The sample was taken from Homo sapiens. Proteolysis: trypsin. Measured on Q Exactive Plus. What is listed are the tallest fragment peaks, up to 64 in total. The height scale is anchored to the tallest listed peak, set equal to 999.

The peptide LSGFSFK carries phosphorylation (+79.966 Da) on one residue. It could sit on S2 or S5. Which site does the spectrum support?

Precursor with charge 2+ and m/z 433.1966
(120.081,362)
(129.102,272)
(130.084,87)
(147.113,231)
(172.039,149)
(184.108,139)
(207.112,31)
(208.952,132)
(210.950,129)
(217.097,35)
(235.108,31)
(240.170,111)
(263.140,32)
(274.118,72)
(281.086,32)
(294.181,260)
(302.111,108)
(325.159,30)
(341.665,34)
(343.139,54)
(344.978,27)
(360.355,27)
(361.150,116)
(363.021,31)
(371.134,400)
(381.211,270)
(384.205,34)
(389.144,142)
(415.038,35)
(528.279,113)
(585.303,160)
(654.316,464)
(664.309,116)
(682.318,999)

The modification lies on S2, hence LS(ph)GFSFK. The modification must be on S2, not on S5, to fit y3 at 381.211, y4 at 528.279 and y5 at 585.303.

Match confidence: confident, 99%
Fragment matches:
  654.316 y6-H3PO4
  120.081 imm(F)
  129.102 y1-H2O
  381.211 y3
  294.181 y2
  147.113 y1
  585.303 y5
  528.279 y4
  130.084 y1-NH3
  384.205 parent-H3PO4++
  281.086 b2